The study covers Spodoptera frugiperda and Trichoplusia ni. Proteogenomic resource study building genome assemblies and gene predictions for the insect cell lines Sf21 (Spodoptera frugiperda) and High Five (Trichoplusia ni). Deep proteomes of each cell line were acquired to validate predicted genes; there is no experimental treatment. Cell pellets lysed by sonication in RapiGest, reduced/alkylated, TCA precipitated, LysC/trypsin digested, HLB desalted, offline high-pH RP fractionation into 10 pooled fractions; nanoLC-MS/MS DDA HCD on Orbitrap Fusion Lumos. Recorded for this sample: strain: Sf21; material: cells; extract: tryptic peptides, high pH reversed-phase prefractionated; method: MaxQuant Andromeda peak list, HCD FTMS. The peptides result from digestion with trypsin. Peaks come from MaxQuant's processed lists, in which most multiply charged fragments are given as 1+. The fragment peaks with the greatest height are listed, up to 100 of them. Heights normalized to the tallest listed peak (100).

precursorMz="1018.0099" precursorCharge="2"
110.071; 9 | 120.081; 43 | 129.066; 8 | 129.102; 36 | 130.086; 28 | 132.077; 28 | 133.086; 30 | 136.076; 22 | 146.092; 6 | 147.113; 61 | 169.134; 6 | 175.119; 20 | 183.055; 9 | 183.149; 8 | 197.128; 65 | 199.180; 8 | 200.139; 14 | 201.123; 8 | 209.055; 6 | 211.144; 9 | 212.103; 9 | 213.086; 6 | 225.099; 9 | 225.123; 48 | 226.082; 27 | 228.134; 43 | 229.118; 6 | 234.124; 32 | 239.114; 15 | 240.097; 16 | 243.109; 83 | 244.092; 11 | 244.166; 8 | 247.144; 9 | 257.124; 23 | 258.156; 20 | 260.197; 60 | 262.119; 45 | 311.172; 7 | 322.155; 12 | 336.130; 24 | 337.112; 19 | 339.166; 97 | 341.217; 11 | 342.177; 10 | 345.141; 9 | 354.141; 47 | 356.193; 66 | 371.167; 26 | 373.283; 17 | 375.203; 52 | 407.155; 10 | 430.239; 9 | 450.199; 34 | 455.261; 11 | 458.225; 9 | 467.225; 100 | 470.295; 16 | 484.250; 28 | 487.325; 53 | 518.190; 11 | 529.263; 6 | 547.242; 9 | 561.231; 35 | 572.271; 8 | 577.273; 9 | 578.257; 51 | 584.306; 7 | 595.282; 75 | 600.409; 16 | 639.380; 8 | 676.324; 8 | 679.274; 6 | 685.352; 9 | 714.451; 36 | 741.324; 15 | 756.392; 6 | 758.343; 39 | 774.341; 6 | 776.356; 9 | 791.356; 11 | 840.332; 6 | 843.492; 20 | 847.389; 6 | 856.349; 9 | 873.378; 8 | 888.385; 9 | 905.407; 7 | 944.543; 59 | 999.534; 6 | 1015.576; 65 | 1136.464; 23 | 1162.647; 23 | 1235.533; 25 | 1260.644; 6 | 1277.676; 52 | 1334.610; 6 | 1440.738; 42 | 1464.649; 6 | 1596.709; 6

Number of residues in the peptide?
17 residues long.

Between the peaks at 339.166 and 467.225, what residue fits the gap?
That is a gap of 128.059, so it matches glutamine (Q) (residue mass 128.059).

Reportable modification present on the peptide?
Yes, the peptide is modified: cyclisation to pyroglutamate on the N-terminus.

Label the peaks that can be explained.
- y1, 147.113
- y2, 260.197
- y3, 373.283
- y4, 487.325
- y5, 600.409
- y6, 714.451
- y7, 843.492
- y8, 944.543
- y9, 1015.576
- y10, 1162.647
- y11, 1277.676
- y12, 1440.738
- b2, 225.123
- b3, 339.166
- b4, 467.225
- b5, 595.282
- b6, 758.343
- b7, 873.378
- y1-H2O, 129.102
- y1-NH3, 130.086
- y4-NH3, 470.295
- y11-NH3, 1260.644
- b4-NH3, 450.199
- b5-H2O, 577.273
- b5-NH3, 578.257
- b6-NH3, 741.324
- b7-NH3, 856.349
- a2, 197.128
- a3, 311.172
- internal IN-CO, 200.139
- internal EN-H2O, 226.082
- internal IN, 228.134
- internal NQ, 243.109
- internal EN, 244.092
- internal QQ, 257.124
- internal LNI, 341.217
- internal NLN, 342.177
- internal TEN, 345.141
- internal INQ, 356.193
- internal NQQ, 371.167
- internal QYD, 407.155
- internal NLNI, 455.261
- internal TENL, 458.225
- internal INQQ, 484.250
- Imm-F, 120.081
- Imm-Y, 136.076

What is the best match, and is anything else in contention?
  (pyro)-QINQQYDFATENLNIIK (secure)

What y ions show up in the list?
y1, y2, y3, y4, y5, y6, y7, y8, y9, y10, y11 and y12.

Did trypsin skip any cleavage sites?
No missed cleavages.

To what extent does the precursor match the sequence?
The expected m/z is 1018.0102, making the error -0.3 ppm.